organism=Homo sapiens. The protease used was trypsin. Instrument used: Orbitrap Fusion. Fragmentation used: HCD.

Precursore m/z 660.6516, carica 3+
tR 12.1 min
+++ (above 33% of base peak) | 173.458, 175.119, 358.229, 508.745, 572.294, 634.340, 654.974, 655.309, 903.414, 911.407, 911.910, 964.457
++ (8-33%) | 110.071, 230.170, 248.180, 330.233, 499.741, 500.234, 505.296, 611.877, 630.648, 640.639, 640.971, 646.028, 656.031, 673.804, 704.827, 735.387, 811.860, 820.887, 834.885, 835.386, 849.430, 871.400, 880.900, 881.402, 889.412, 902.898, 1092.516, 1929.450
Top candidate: [TMT6plex]-QFETNDQC[Carbamidomethyl]RPYHR 99%
PTMs: a TMT 6/10/11-plex tag on the N-terminus and carbamidomethylation on C8 | Chemical formula: C81[13C]4H127N26[15N]O26S | Calculated monoisotopic mass: 1978.9271 Da | Precursor error: +3.0 ppm | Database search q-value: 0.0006 | Protein match: Sulfate transporter (SLC26A2, P50443) | Location: 41-53 | Protein's organism: Homo sapiens | Measured neutral mass: 1978.933 Da | Order taken from the database: C8-R9, P10-Y11
Ions assigned: 175.119 -> y1; 508.745 -> y7^2; 964.457 -> b6; 903.414 -> b12^2; 655.309 -> precursor-17^3 iso1; 572.294 -> y4; 654.974 -> precursor-17^3; 358.229 -> b1; 634.340 -> b3; 230.170 -> whole tag; 811.860 -> y12^2; 835.386 -> b11^2 iso1; 110.071 -> H immonium; 834.885 -> b11^2; 505.296 -> b2; 673.804 -> y10^2; 704.827 -> b9^2; 849.430 -> b5; 735.387 -> b4; 871.400 -> y6-17; 500.234 -> y7-17^2; 330.233 -> a1; 1092.516 -> b7